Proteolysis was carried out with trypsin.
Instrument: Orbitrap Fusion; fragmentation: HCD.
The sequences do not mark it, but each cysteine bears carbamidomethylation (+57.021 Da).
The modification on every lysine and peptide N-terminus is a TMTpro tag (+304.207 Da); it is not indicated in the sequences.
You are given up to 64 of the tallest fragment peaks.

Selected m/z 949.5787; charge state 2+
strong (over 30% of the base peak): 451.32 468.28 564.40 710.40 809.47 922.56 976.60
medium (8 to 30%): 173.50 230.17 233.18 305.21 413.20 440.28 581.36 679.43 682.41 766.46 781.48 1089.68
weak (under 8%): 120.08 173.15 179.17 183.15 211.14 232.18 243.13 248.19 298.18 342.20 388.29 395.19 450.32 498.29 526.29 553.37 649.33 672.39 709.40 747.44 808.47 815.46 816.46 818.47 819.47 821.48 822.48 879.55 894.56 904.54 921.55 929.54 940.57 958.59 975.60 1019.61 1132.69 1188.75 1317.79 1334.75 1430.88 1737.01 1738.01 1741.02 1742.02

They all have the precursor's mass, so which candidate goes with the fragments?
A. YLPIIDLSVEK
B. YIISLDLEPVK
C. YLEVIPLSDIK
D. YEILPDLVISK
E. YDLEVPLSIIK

Answer: C

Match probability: 0.99
Ions assigned: 809.47 (b4), 710.40 (b3), 976.60 (y6), 922.56 (b5), 468.28 (b1), 451.32 (y1), 564.40 (y2), 581.36 (b2), 305.21 (cleaved tag), 766.46 (y4), 781.48 (a4), 413.20 (internal PLSD), 679.43 (y3), 1089.68 (y7), 682.41 (a3), 894.56 (a5), 526.29 (internal PLSDI), 1334.75 (b9), 958.59 (y6-H2O), 553.37 (a2), 342.20 (internal LEV), 243.13 (internal LE), 879.55 (y5), 1188.75 (y8), 183.15 (internal IP-CO), 211.14 (internal IP), 1132.69 (b7), 1430.88 (y10), 1317.79 (y9), 298.18 (internal PLS), 1019.61 (b6), 904.54 (b5-H2O), 940.57 (p-H2O++)